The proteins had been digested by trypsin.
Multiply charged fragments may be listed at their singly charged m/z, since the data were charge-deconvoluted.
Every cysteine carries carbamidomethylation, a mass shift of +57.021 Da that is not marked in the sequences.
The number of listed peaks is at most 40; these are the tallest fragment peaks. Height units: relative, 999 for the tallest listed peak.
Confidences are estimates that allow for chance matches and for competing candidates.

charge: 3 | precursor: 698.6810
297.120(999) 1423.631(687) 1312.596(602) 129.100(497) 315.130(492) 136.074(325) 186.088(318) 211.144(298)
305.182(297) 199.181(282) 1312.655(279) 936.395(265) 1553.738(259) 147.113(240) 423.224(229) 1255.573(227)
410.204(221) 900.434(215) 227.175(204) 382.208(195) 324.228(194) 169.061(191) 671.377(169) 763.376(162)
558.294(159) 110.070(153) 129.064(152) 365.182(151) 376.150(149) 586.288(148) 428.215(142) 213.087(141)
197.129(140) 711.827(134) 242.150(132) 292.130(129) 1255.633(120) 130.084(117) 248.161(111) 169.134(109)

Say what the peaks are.
y1 +K 147.113
y2 +T 248.161
y3 +G 305.182
y7 763.376
y8 +H 900.434
y11 +PEE 1255.573
y12 +G 1312.596
y14 +IQ 1553.738
b3 +EGQ 315.130
b4 +I 428.215
y1-NH3 130.084
y13-NH3 1423.631
y13-H2O++ 711.827
b2-H2O 169.061
b3-H2O 297.120
b4-H2O 410.204
internal-GQ 186.088
internal-II-CO 199.181
internal-II 227.175
internal-QI 242.150
immonium H 110.070

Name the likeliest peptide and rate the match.
EGQIIIQGPEEHCNALGTK 99%

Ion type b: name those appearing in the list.
b3 and b4.

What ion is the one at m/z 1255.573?
The identity of the m/z 1255.573 peak is y11: the last 11 residues (PEEHCNALGTK), charge 1+.

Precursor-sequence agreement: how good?
From the calculated m/z, 698.6810, an error of 0.0 ppm follows.

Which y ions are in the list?
y1, y2, y3, y7, y8, y11, y12 and y14.